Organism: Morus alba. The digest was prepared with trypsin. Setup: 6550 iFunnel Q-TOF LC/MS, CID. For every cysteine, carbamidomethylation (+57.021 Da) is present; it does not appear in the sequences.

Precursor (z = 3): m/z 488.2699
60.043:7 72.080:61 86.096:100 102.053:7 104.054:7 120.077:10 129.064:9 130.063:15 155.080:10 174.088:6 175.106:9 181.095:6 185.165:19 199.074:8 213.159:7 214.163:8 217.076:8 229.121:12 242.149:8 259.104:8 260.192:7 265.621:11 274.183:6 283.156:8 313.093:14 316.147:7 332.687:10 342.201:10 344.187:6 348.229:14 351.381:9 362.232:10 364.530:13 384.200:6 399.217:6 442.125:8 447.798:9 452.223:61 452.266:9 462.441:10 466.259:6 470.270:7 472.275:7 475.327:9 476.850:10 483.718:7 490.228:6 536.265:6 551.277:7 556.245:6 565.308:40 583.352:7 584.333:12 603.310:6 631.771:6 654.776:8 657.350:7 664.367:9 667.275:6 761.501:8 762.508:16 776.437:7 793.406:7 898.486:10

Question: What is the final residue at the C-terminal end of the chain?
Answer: Residue: arginine (R).

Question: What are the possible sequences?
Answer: AGIVEISEVIYNR (0.99)

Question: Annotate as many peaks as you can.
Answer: 60.043 is imm. S, 72.080 is imm. V, 86.096 is imm. L/I, 102.053 is imm. E, 129.064 is b2, 185.165 is internal IV-CO, 213.159 is internal IV, 242.149 is b3, 283.156 is y4²⁺, 316.147 is internal SEV, 332.687 is y5²⁺, 342.201 is internal IVE, 452.223 is y3, 565.308 is y4, 583.352 is b6, 664.367 is y5, 793.406 is y6, 898.486 is b9

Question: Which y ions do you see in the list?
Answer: y3, y4, y5 and y6.

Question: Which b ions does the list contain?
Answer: b2, b3, b6 and b9.